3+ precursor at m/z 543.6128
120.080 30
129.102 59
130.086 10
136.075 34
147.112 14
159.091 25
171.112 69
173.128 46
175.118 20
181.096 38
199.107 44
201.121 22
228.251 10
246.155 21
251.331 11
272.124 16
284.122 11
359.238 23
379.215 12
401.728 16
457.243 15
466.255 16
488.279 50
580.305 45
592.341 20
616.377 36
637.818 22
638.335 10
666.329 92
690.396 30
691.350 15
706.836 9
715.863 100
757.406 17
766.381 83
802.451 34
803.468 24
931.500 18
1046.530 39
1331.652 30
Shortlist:
- PTVGDLDEWKEIAR 0.99
Elemental formula: C72H113N19O24
Precursor error: -2.5 ppm
Cleavages seen: 12 of 13
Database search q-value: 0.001
Protein match: Fatty acid synthase (fasn-1, P91871)
Residues: 1892-1905
Species: Caenorhabditis elegans
Order not fixed by the main ion series: L6-D7
Fragment assignments:
120.080 30 ?
129.102 59 ?
130.086 10 ?
136.075 34 ?
147.112 14 ?
159.091 25 Imm-W
171.112 69 a2
173.128 46 internal TV-CO
175.118 20 y1
181.096 38 b2-H2O
199.107 44 b2
201.121 22 internal TV
228.251 10 ?
246.155 21 y2
251.331 11 ?
272.124 16 internal VGD
284.122 11 ?
359.238 23 y3
379.215 12 ?
401.728 16 y6++
457.243 15 y7-H2O++
466.255 16 y7++
488.279 50 y4
580.305 45 y9++
592.341 20 ?
616.377 36 y5
637.818 22 y10++
638.335 10 ?
666.329 92 y11++
690.396 30 ?
691.350 15 ?
706.836 9 ?
715.863 100 y12++
757.406 17 ?
766.381 83 y13++
802.451 34 y6
803.468 24 ?
931.500 18 y7
1046.530 39 ?
1331.652 30 y11

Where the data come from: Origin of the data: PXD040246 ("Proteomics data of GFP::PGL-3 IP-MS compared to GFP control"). The sample was prepared from Caenorhabditis elegans. Conditions of this sample: material: embryos; treatment: heat stress (26 °C); extract: GFP-Trap immunoprecipitation. Protease for the digest: trypsin. For these measurements the instrument was Orbitrap Exploris 480 and fragmentation was done by HCD.